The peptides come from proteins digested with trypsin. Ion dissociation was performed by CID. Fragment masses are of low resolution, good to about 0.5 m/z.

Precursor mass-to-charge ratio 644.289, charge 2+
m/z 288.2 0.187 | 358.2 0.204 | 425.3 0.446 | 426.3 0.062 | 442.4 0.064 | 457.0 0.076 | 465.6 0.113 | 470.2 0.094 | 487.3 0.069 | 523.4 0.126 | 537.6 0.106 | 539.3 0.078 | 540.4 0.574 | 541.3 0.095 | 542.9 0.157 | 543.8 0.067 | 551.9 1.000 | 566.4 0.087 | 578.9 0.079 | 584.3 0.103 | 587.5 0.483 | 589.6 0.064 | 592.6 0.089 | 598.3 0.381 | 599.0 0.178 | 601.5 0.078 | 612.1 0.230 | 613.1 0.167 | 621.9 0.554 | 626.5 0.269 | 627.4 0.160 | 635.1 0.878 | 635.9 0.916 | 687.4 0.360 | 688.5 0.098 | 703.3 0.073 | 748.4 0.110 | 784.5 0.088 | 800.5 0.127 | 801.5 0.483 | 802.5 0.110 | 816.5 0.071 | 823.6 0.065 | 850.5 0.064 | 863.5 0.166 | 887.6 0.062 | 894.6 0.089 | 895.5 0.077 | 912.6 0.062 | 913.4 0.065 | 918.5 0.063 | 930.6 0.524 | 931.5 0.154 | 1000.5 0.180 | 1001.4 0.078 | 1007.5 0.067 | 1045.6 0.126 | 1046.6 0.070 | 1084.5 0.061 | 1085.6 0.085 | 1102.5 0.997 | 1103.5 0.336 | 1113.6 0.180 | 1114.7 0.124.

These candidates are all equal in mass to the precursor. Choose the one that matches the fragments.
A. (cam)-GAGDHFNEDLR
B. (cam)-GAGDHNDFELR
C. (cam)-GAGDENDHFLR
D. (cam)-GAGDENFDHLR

(cam)-GAGDENFDHLR, labeled D. Matched b and y ion counts: 11 for A, 11 for B, 15 for C and 19 for D.

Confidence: 90%
Annotated peaks:
- y2, 288.2
- b4, 358.2
- y3, 425.3
- y3 13C, 426.3
- b5, 487.3
- y4-NH3 or y8++, 523.4
- y4, 540.4
- y4 13C, 541.3
- y9++, 551.9
- b6-NH3, 584.3
- y10++, 587.5
- precursor-H2O++, 635.1
- y5, 687.4
- y5 13C, 688.5
- b7, 748.4
- y6-NH3, 784.5
- y6, 801.5
- y6 13C, 802.5
- b8, 863.5
- y7-H2O, 912.6
- y7-NH3, 913.4
- y7, 930.6
- y7 13C, 931.5
- b9, 1000.5
- b9 13C, 1001.4
- y8, 1045.6
- y8 13C, 1046.6
- y9-H2O, 1084.5
- y9-NH3 or a10, 1085.6
- y9, 1102.5
- y9 13C, 1103.5
- b10, 1113.6
- b10 13C, 1114.7